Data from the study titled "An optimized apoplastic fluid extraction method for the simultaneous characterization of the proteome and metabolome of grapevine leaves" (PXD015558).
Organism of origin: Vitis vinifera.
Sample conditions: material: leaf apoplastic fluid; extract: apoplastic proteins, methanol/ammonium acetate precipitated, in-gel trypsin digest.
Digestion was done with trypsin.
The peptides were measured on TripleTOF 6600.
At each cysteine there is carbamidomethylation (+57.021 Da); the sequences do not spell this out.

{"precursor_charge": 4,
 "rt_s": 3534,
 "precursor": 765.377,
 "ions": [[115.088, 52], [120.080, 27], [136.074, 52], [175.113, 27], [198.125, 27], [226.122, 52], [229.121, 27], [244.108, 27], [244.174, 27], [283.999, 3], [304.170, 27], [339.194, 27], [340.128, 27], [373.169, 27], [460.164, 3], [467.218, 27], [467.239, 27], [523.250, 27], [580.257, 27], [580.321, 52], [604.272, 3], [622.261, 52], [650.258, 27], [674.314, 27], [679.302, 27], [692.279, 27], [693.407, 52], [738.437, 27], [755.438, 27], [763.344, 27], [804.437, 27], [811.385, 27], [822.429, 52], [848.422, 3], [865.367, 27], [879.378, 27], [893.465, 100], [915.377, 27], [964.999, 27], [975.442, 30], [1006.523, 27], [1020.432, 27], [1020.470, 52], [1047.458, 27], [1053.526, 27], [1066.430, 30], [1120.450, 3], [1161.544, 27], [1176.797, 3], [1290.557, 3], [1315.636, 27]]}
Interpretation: SHDFYITGESYAGHYVPQLAELIYER
Probability: 0.90
Also possible: nothing close
Formula: C141H200N34O43 | Calculated mass: 3057.4509 Da | Matched intensity: 49% | Bond coverage: 12 of 25 | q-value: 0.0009 | Order taken from the database: S1-D3, T7-Q18
Peak identities: 120.080 immonium F; 136.074 immonium Y; 175.113 y1; 198.125 internal-PQ-CO; 226.122 internal-PQ; 244.108 b4++; 304.170 y2; 340.128 b3; 373.169 b6-H2O++; 467.218 y3; 580.321 y4; 622.261 a5; 650.258 b5; 693.407 y5; 763.344 b6; 804.437 y6-H2O; 822.429 y6; 893.465 y7; 1006.523 y8